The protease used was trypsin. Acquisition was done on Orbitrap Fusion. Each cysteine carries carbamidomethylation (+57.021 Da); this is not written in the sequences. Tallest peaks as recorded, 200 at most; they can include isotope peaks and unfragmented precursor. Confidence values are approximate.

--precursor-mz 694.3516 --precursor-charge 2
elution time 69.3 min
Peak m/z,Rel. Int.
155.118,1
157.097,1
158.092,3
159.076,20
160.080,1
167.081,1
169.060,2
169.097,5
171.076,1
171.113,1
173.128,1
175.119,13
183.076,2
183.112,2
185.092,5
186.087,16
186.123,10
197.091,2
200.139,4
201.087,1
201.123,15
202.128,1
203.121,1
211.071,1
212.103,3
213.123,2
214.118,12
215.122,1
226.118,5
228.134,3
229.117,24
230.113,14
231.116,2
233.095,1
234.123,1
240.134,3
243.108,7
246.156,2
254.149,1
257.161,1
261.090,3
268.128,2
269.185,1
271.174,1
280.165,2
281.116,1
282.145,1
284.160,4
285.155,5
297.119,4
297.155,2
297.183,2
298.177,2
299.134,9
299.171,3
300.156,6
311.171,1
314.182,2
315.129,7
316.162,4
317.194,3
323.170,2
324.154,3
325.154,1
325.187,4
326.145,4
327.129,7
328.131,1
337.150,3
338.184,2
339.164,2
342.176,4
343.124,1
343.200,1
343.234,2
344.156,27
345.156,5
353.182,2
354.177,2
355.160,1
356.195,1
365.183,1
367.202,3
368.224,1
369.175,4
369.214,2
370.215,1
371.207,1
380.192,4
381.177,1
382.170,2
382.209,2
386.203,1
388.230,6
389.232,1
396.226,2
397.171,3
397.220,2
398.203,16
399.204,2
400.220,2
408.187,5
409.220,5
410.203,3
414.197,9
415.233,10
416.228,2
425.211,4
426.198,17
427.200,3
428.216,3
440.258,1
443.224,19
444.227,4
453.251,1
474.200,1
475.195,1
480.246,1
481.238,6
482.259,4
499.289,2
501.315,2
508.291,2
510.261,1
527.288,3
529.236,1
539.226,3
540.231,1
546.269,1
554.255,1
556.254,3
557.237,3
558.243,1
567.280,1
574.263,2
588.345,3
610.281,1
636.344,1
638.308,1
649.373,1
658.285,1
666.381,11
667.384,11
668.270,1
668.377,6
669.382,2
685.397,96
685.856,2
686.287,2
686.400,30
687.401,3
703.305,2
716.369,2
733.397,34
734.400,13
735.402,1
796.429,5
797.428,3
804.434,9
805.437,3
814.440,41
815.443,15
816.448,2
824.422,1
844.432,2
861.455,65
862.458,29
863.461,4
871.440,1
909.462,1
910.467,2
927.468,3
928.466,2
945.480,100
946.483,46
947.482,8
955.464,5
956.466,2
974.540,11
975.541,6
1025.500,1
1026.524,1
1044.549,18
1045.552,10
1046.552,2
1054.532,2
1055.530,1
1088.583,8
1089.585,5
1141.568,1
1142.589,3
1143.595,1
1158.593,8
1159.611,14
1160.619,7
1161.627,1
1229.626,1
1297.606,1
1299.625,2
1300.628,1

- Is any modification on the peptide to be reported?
  No, nothing to report.

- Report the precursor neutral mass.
  Neutral mass = 2 × (m/z − 1.00728) = 1386.689 Da.

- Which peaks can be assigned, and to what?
  157.097 internal PS-CO, 158.092 y1-NH3, 159.076 b2, 160.080 b2 13C, 167.081 internal PS-H2O, 173.128 internal SI-CO, 175.119 y1, 183.112 internal SI-H2O, 185.092 internal PS, 186.087 internal AN, 186.123 internal NV-CO, 201.123 internal SI, 202.128 internal SI 13C, 203.121 internal VM-CO, 212.103 b3-H2O, 214.118 internal NV, 215.122 internal NV 13C, 230.113 b3, 231.116 internal VM, 233.095 internal ME-CO, 243.108 internal GAN, 246.156 y2, 261.090 internal ME, 280.165 internal PSI-H2O, 285.155 internal ANV, 298.177 internal PSI, 316.162 a4, 317.194 y3, 326.145 b4-H2O, 327.129 b4-NH3, 328.131 b4-NH3 13C, 342.176 internal GANV, 343.200 y7++, 344.156 b4, 345.156 internal NVM, 369.214 internal PSIA, 370.215 internal PSIA 13C, 371.207 y4-NH3, 388.230 y4, 389.232 y4 13C, 415.233 a5, 425.211 b5-H2O, 426.198 b5-NH3, 427.200 b5-NH3 13C, 443.224 b5, 444.227 b5 13C, 474.200 internal NVME, 501.315 y5, 546.269 a6, 556.254 b6-H2O, 557.237 b6-NH3, 558.243 b6-NH3 13C, 574.263 b6, 588.345 y6, 668.377 y7-NH3, 669.382 y7-NH3 13C, 685.397 y7, 686.400 y7 13C, 687.401 y7 13C2, 703.305 b7, 796.429 y8-H2O, 797.428 y8-H2O 13C, 814.440 y8, 815.443 y8 13C, 816.448 y8 13C2, 927.468 y9-H2O, 928.466 y9-H2O 13C, 945.480 y9, 946.483 y9 13C, 947.482 y9 13C2, 1044.549 y10, 1045.552 y10 13C, 1046.552 y10 13C2, 1141.568 y11-NH3, 1158.593 y11, 1229.626 y12

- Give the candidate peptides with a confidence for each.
  TGANVMEPSIAAAR (confidence 0.99)
Likely co-fragmented peptide: VEANIGAPQVAYR (2+), giving 229.117 b2, 300.156 b3, 338.184 y2, 409.220 y3, 414.197 b4, 636.344 y5, 733.397 y6, 804.434 y7, 861.455 y8, 974.540 y9, 1088.583 y10